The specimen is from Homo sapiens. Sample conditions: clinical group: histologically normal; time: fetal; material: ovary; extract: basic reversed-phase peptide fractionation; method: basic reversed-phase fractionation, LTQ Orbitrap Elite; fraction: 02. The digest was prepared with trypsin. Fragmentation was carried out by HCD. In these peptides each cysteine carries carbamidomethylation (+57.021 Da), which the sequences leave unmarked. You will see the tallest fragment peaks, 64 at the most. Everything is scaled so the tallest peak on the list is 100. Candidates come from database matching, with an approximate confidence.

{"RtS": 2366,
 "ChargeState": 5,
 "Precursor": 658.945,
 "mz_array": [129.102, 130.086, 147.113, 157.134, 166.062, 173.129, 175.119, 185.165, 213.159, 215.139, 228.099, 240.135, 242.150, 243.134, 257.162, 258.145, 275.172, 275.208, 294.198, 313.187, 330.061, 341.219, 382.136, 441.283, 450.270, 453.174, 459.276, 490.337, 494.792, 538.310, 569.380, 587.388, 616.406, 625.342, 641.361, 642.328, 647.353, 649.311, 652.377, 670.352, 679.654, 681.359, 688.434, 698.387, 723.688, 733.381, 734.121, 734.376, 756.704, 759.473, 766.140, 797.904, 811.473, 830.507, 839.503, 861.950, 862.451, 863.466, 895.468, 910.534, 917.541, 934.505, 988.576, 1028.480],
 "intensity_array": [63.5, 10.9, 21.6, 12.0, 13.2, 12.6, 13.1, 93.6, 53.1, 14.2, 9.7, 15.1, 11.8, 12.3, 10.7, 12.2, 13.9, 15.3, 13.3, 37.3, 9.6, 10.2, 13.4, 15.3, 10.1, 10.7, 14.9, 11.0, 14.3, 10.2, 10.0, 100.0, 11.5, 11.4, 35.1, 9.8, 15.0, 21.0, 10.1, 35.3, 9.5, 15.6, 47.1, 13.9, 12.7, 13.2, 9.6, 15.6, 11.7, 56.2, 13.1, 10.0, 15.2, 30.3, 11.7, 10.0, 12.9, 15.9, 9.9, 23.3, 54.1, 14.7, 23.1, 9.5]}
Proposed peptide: VLQQKLEAIEDDSVKETDSSSASAATPSKKK
P(correct): 0.99
Other candidates: nothing close
Molecular formula: C138H236N38O54
Monoisotopic mass: 3289.6889 Da
Matched intensity: 70%
Bonds covered: 19 of 30
Source protein: Ubiquitin carboxyl-terminal hydrolase 14 (USP14, P54578)
Residues: 210-240
Organism: Homo sapiens
Precursor neutral mass: 3289.689 Da
Peak annotations: 129.102 (y1-H2O) | 130.086 (y1-NH3) | 147.113 (y1) | 185.165 (a2) | 213.159 (b2) | 215.139 (LE-CO internal) | 240.135 (KE-H2O internal) | 242.150 (LQ internal) | 243.134 (LE internal) | 257.162 (QK internal) | 258.145 (KE internal) | 275.208 (y2) | 294.198 (y5(2+)) | 313.187 (PSK internal) | 341.219 (b3) | 441.283 (PSKK internal) | 450.270 (y9-H2O(2+)) | 459.276 (y9(2+)) | 490.337 (y4) | 494.792 (y10(2+)) | 538.310 (y11(2+)) | 569.380 (y5-H2O) | 587.388 (y5) | 625.342 (y13(2+)) | 681.359 (b18(3+)) | 688.434 (y6) | 733.381 (y15(2+)) | 756.704 (y22(3+)) | 759.473 (y7) | 797.904 (y16(2+)) | 830.507 (y8) | 839.503 (b7) | 861.950 (y17(2+)) | 862.451 (y17(2+) M+1) | 910.534 (b8) | 917.541 (y9) | 988.576 (y10)